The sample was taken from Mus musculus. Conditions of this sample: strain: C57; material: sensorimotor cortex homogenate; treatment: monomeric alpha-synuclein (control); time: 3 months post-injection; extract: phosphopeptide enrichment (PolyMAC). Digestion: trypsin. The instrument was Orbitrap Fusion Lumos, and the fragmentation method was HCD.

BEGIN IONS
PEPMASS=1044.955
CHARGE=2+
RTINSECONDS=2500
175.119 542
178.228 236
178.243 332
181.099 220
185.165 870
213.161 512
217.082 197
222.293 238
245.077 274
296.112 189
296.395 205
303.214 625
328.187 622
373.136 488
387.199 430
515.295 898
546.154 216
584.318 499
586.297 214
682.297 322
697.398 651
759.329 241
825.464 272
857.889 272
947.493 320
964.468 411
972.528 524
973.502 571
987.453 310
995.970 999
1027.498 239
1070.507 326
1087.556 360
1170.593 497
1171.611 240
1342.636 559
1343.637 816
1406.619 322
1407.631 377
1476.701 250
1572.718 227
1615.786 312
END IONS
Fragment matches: 303.214 = y2, 515.295 = y4, 682.297 = y5, 1070.507 = y8, 213.161 = b2, 328.187 = b3, 1407.631 = b12, 584.318 = y5-H3PO4, 697.398 = y6-H3PO4, 825.464 = y7-H3PO4, 972.528 = y8-H3PO4, 1087.556 = y9-H3PO4, 1406.619 = y12-H3PO4, 185.165 = a2, 995.970 = parent-H3PO4^2, 217.082 = DE-CO internal, 245.077 = DE internal, 373.136 = DEQ internal
Peptide: IVDEQGDM(ox)DFQIS(ph)PDRK [99%]
Chemical formula: C84H134N23O35PS
Calculated mass: 2087.8871 Da
Share of listed intensity explained: 53%
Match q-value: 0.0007
Neutral mass: 2087.895 Da